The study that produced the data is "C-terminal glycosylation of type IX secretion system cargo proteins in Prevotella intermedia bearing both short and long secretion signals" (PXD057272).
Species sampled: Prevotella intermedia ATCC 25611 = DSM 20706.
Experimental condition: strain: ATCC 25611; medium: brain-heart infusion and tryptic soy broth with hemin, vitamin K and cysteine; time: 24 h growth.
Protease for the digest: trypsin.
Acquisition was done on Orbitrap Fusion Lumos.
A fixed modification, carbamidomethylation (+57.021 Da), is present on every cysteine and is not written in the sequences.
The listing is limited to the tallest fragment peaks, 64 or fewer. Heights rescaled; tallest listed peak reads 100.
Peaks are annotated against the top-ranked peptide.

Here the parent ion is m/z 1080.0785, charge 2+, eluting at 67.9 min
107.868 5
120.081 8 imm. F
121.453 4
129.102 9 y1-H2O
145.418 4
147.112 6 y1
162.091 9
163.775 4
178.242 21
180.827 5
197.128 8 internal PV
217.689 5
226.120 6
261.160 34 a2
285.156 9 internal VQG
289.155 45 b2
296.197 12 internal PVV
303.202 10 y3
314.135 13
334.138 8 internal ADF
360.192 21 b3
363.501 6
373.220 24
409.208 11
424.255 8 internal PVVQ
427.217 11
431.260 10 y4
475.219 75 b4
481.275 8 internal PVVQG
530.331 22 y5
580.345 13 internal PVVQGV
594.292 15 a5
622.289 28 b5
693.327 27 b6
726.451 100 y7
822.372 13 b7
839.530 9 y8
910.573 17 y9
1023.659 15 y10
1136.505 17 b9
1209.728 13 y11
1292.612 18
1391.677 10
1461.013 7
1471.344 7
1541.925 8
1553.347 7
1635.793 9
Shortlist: {"[+26.0157]-VYADFAEQWLAIPVVQGVK": "90%"}
Calculated monoisotopic mass: 2158.1463 Da
Matched intensity: 74%
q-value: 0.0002
Protein match: Proline--tRNA ligase (proS, A0A2M8M3A4)
Taxon: Prevotella intermedia
Order taken from the database: V1-Y2, P13-V14, G17-V18